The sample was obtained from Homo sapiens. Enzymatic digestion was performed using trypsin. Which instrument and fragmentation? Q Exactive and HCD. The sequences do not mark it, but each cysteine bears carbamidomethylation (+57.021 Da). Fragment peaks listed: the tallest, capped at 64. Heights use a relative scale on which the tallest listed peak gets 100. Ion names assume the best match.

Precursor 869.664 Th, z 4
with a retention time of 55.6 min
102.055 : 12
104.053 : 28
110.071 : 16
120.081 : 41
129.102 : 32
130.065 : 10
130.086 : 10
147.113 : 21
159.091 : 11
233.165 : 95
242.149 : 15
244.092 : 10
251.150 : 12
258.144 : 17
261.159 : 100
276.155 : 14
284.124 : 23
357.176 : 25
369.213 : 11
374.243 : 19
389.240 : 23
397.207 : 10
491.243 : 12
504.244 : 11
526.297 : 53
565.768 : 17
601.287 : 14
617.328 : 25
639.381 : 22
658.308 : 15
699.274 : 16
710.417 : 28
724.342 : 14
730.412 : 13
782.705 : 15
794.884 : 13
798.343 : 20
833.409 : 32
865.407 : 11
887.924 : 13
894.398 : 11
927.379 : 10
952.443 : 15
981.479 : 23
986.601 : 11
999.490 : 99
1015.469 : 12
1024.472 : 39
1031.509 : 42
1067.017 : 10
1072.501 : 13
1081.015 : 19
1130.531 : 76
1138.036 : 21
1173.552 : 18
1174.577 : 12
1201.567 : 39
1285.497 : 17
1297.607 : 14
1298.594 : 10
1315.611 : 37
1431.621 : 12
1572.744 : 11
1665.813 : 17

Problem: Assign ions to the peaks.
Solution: {"y1": 147.113, "y2": 276.155, "y3": 389.240, "y4": 526.297, "y5": 639.381, "y6": 710.417, "y8": 999.490, "y9": 1130.531, "y9++": 565.768, "y10": 1201.567, "y10++": 601.287, "y11": 1315.611, "y11++": 658.308, "y14": 1572.744, "y27+++": 1072.501, "b2": 261.159, "b3": 374.243, "b5": 617.328, "b6": 730.412, "b8": 986.601, "b13++": 794.884, "b14++": 887.924, "b15++": 952.443, "b17++": 1024.472, "b18++": 1081.015, "b19++": 1138.036, "b20++": 1173.552, "b20+++": 782.705, "y1-H2O": 129.102, "y1-NH3": 130.086, "y2-H2O": 258.144, "y8-H2O": 981.479, "y8-H2O++": 491.243, "y11-H2O": 1297.607, "y11-NH3": 1298.594, "b17-H2O++": 1015.469, "a2": 233.165, "prec-NH3++++": 865.407, "internal LQ": 242.149, "internal QD": 244.092, "internal LH": 251.150, "internal LQD": 357.176, "internal FLQD": 504.244, "immonium E": 102.055, "immonium M": 104.053, "immonium H": 110.071, "immonium F": 120.081, "immonium W": 159.091}

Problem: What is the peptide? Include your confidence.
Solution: IFLQDIKKPDCDDWESGLNAMECALHLEK [0.99]

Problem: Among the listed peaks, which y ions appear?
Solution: y1, y2, y3, y4, y5, y6, y8, y9, y10, y11, y14 and y27.

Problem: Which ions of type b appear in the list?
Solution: b2, b3, b5, b6, b8, b13, b14, b15, b17, b18, b19 and b20.